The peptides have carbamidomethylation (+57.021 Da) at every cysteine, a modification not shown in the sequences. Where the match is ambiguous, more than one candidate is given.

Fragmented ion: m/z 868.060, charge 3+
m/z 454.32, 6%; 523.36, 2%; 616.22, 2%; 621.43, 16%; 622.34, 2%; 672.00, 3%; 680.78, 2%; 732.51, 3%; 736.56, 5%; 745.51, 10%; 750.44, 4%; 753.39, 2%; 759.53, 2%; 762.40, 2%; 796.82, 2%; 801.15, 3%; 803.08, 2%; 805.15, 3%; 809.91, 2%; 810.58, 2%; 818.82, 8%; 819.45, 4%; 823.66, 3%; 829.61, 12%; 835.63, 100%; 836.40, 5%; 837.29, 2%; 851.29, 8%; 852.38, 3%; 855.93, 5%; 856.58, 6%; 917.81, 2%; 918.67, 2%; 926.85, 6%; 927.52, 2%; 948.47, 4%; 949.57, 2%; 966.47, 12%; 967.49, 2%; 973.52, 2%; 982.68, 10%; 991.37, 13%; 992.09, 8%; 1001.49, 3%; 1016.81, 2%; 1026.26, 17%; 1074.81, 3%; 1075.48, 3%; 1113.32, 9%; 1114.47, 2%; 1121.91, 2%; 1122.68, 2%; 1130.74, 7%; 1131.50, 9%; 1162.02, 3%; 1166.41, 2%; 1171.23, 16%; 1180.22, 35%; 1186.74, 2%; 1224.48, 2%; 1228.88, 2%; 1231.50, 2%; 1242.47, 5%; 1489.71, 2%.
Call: VISKDSEIEETEEFDTES[+79.9663]PLPK
Estimated probability: 0.99
Lower-ranked matches: none close
Modified residues: phosphorylation on S18
Explained intensity: 75%
Bond coverage: 11 of 21
Observed mass: 2601.158 Da
Order not fixed by the main ion series: V1-E7, I8-E9, T11-E12, P19-L20, P21-K22
What each peak is: 454.32 = y4; 621.43 = y5; 750.44 = y6; 851.29 = y7; 966.47 = y8; 1113.32 = y9; 1242.47 = y10; 759.53 = b7; 1001.49 = b9; 1130.74 = b10; 1489.71 = b13; 745.51 = b13^2+; 818.82 = b14^2+; 926.85 = b16^2+; 991.37 = b17^2+; 1180.22 = b20^2+; 523.36 = y5-98; 753.39 = y7-98; 948.47 = y8-18; 982.68 = b17-18^2+; 1026.26 = b18-98^2+; 1131.50 = b20-98^2+; 1171.23 = b20-18^2+; 835.63 = precursor-98^3+; 622.34 = y5 isotope; 852.38 = y7 isotope; 949.57 = y8-18 isotope; 967.49 = y8 isotope; 1114.47 = y9 isotope

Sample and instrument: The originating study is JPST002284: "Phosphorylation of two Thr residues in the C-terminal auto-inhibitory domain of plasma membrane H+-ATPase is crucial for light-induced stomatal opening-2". The material is from Arabidopsis thaliana. Experimental condition: material: guard cell protoplasts; extract: phosphopeptide enrichment (HAMMOC titania). Proteolytic enzyme: trypsin. Instrument = LTQ Orbitrap. The fragment scans are low resolution (about ±0.5 m/z).